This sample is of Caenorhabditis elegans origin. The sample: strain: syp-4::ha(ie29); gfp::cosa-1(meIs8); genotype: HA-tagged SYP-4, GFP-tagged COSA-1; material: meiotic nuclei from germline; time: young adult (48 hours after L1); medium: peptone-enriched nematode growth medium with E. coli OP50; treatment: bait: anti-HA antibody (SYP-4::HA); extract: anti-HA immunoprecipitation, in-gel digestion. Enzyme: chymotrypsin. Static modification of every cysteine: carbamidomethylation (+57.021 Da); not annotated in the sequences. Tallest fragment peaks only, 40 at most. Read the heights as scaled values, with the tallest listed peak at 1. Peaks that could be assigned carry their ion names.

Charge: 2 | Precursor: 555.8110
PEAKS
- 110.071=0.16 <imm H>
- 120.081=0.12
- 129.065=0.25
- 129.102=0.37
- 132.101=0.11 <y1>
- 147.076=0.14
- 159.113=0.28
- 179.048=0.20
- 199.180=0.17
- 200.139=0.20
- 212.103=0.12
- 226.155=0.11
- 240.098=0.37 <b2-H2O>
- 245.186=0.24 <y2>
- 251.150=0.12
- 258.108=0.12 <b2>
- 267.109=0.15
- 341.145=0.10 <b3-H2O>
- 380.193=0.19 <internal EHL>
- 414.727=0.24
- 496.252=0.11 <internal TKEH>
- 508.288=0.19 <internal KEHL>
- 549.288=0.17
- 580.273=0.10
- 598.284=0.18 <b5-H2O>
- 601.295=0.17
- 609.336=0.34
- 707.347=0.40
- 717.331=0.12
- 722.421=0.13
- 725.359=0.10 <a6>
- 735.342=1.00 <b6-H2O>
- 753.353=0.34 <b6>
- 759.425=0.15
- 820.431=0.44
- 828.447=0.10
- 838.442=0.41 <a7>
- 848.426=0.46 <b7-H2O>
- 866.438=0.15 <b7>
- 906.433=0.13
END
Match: EQTKEHLIL
Estimated confidence: 0.99
Lower-ranked matches: none
Molecular formula: C49H83N13O16; Matched intensity: 47%; Bonds covered: 4 of 8; Protein's organism: Caenorhabditis elegans; Peptide ends: one end was not made by the enzyme